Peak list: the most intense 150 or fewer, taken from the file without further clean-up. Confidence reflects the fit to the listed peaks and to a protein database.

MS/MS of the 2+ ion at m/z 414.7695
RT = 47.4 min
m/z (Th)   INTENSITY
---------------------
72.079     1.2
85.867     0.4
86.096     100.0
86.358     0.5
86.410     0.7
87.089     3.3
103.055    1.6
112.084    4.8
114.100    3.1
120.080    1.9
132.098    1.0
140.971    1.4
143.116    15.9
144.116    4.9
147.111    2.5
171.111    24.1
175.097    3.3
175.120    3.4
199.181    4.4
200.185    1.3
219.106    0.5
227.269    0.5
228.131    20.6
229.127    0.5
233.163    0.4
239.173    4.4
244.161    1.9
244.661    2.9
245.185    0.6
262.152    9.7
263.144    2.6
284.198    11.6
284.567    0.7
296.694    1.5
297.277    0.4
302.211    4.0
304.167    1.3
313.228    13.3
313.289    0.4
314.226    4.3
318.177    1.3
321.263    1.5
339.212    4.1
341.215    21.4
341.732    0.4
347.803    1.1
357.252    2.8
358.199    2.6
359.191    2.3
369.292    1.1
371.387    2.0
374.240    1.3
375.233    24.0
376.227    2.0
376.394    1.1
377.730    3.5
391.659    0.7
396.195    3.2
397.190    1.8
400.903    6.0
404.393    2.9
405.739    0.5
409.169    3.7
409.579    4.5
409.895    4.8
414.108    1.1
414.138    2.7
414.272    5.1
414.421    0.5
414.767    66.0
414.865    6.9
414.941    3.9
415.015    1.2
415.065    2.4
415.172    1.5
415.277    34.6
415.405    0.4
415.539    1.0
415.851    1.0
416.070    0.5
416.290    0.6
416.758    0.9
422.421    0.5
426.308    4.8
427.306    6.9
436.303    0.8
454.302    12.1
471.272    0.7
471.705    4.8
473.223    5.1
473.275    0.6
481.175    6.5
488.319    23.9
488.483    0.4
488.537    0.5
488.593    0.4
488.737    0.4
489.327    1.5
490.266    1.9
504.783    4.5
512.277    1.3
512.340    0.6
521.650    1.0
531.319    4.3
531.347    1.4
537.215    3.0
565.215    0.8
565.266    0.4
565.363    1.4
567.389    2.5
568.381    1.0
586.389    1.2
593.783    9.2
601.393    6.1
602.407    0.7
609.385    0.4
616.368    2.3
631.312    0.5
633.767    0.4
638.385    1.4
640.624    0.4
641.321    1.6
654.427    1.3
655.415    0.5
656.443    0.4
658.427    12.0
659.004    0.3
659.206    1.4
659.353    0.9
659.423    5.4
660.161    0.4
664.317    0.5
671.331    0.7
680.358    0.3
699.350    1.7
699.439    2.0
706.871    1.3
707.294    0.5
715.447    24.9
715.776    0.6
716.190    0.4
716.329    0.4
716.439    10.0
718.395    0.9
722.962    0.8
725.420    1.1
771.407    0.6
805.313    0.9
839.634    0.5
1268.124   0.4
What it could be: {"LGGLLISR": "high, 99%"}
PTMs: none; Molecular formula: C37H69N11O10; Monoisotopic mass: 827.5229 Da; Precursor mass error: +1.9 ppm; Explained intensity: 57%; Backbone bonds with an ion: 7 of 7; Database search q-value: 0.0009; Protein match: Glycine-rich protein (L484_021067, W9R1K2); Position in protein: 176-183; Measured neutral mass: 827.524 Da
Matched peaks: immonium L/I at 86.096; precursor^2 at 414.767; y7 at 715.447; b2 at 171.111; y3 at 375.233; y4 at 488.319; b4 at 341.215; b3 at 228.131; a2 at 143.116; b5 at 454.302; y6 at 658.427; internal GLL at 284.198; y2 at 262.152; y5 at 601.393; a5 at 426.308; y1 at 175.120; y4^2 at 244.661; b6 at 567.389; b7 at 654.427

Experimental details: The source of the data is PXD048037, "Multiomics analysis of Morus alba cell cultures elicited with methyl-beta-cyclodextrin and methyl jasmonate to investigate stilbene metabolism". Organism(s): Morus alba. Recorded for this sample: material: suspension culture cells; extract: total protein, phenol extraction, tryptic digest. For digestion, trypsin was used. Mass spectrometer: 6550 iFunnel Q-TOF LC/MS. Fragmentation method: CID.